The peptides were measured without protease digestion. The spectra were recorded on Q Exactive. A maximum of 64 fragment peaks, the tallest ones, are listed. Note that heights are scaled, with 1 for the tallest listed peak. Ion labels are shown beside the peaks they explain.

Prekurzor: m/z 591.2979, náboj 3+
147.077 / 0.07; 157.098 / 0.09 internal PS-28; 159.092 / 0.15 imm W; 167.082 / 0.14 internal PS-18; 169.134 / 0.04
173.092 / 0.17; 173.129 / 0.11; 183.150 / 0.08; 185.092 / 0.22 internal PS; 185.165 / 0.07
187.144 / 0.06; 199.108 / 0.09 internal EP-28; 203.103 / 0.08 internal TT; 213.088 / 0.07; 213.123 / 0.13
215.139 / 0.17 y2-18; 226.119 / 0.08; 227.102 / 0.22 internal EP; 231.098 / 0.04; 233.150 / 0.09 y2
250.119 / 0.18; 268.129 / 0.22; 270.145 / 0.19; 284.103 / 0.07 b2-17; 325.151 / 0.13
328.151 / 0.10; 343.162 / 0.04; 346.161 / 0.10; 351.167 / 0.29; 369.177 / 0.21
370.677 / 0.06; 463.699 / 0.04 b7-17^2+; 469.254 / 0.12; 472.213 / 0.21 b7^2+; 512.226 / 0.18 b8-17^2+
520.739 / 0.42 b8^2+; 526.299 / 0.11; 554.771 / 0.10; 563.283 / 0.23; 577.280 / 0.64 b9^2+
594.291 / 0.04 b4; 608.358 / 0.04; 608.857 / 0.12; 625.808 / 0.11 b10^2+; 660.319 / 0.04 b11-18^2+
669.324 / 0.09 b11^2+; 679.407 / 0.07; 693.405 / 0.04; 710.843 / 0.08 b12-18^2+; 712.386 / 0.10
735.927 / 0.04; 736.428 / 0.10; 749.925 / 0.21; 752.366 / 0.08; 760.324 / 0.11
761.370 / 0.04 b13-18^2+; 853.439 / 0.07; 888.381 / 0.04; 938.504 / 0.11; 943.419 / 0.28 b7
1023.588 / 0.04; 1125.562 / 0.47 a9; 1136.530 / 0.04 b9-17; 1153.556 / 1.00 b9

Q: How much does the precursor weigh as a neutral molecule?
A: Take the m/z, subtract 1.00728, multiply what remains by 3, and you get 1770.872 Da.

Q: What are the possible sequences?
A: WNHRYGEPIPSTTLT
Probability: 99%
Other candidates: none found

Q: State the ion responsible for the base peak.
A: Peak at m/z 1153.556, assigned b9: the first 9 residues (WNHRYGEPI), charge 1+.